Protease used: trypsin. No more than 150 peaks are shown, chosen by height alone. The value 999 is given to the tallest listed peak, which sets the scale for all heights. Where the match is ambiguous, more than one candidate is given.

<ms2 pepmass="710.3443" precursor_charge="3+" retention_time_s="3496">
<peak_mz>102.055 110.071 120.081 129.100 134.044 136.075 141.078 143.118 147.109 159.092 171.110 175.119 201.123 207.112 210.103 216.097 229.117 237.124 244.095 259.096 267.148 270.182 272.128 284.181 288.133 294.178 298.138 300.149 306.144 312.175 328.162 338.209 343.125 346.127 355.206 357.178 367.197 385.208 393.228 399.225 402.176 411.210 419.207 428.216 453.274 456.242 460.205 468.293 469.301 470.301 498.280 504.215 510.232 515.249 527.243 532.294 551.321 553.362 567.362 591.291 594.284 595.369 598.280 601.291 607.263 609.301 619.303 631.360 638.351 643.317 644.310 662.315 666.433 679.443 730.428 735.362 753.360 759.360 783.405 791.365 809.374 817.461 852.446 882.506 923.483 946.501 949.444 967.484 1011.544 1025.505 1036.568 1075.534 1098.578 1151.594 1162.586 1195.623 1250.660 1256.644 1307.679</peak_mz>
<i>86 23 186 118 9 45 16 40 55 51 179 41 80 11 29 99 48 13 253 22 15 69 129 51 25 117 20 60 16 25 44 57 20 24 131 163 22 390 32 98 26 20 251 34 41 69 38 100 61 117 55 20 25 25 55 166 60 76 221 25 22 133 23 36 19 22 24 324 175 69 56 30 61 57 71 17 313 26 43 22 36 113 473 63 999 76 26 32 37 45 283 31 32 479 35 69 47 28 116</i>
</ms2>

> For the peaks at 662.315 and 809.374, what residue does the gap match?
A gap of 147.059 fits phenylalanine (F), residue mass 147.068.

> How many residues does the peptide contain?
A total of 19 residues.

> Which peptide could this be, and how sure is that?
* NEIASFFGTSEESVVLPM(ox)R [almost certain, 99%]

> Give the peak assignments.
y5 631.36
b2 244.10
y3 419.21
y5-CH4SO 567.36
imm F 120.08
y4 532.29
b3 357.18
y7 817.46
y4-CH4SO 468.29
a2 216.10
imm E 102.06
y8 946.50
y6 730.43
y8-CH4SO 882.51
y4-CH4SO iso1 469.30
y6-CH4SO 666.43
b6-H2O 644.31
y1 175.12
y9-CH4SO 1011.54
b7 809.37
y10 1162.59
b4 428.22
y10-CH4SO 1098.58
y9 1075.53
b6 662.32
y12-CH4SO 1256.64
y3-NH3 402.18
b9-H2O 949.44
internal ASF-H2O 288.13
b5 515.25
internal SEE 346.13
b7-H2O 791.37
internal ASF 306.14
Apparently also in the isolation window: LGVDIAVDSTGVFK [z=2] - b3 270.18, b4 385.21, y5 551.32, y6 638.35, y8 852.45, y9 923.48, y10 1036.57, y11 1151.59, y12 1250.66, y13 1307.68